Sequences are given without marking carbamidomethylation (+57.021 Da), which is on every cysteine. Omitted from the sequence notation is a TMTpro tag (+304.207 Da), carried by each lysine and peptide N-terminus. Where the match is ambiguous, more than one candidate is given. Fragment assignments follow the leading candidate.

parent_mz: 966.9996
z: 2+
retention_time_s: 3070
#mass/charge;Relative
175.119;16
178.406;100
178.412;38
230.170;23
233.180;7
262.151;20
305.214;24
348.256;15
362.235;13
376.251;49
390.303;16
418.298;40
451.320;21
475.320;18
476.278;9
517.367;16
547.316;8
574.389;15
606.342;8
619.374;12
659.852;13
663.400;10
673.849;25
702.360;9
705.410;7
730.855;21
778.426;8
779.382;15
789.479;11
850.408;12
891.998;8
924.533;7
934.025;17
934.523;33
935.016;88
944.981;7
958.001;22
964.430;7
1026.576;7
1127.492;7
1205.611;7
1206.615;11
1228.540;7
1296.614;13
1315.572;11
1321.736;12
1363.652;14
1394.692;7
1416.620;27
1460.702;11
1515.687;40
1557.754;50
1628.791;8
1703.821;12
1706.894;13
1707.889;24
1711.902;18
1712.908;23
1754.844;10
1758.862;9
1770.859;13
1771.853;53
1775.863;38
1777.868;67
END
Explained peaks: y1 at 175.119 | intact tag at 305.214 | a1 at 390.303 | b1 at 418.298 | b2 at 517.367 | y8 at 964.430 | b7 at 1026.576 | y9 at 1127.492 | y10 at 1228.540 | y11 at 1315.572 | y12 at 1416.620 | y13 at 1515.687 | b13 at 1758.862
Peptide call: IVTSTYGWTANMER
Conf.: good, 90%
Other contenders: none
Modifications: only the fixed ones
Molecular formula: C79[13C]7H134N20[15N]2O26S
Error: +5.7 ppm
Share of listed intensity explained: 17%
Backbone bonds with an ion: 8 of 13
Precursor neutral mass: 1931.985 Da
Peptide ends: one end was not made by the enzyme
Order taken from the database: W8-E13

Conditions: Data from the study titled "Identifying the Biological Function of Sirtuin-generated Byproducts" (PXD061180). The sample was prepared from Homo sapiens. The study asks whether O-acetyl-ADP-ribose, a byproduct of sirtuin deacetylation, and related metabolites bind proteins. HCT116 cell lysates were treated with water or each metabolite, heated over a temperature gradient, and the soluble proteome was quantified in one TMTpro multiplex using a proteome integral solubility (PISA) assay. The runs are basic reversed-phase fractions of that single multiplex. Experimental condition: strain: HCT116; material: cell lysate; extract: soluble fraction after 48-58 °C heat gradient; multiplexed treatments: water control, O-acetyl-ADP-ribose, ADP-ribose, nicotinamide, NAD, AMP (1 mM each). The enzyme used for digestion was trypsin. The fragmentation method was HCD, and the measurements were made on Orbitrap Fusion Lumos.